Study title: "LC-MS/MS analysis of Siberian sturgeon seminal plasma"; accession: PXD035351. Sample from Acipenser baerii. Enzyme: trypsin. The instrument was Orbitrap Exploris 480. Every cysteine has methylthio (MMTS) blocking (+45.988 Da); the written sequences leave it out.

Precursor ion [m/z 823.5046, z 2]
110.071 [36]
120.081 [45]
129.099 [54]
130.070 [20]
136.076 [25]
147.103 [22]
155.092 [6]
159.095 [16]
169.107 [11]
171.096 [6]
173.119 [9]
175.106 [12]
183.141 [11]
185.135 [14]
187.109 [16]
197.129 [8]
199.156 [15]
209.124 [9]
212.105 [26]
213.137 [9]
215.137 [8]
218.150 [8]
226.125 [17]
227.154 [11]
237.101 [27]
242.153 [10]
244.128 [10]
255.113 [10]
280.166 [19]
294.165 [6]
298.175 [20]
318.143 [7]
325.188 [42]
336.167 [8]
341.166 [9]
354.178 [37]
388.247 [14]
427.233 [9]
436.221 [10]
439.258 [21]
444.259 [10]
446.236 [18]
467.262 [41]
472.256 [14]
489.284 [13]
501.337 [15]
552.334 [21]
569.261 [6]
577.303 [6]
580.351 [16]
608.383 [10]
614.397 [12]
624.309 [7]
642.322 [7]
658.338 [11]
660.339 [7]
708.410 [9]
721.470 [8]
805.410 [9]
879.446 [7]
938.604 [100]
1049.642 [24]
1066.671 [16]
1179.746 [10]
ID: TH[Oxidation]VLLQPQVILGIAK (prob. 75%); something else (prob. 25%)
Observed mass: 1644.995 Da
Fragment assignments: 218.150 [y2]; 501.337 [y5]; 938.604 [y9]; 1066.671 [y10]; 1179.746 [y11]; 255.113 [b2]; 354.178 [b3]; 467.262 [b4]; 580.351 [b5]; 708.410 [b6]; 1049.642 [y10-NH3]; 237.101 [b2-H2O]; 336.167 [b3-H2O]; 325.188 [PQV internal]; 110.071 [H immonium]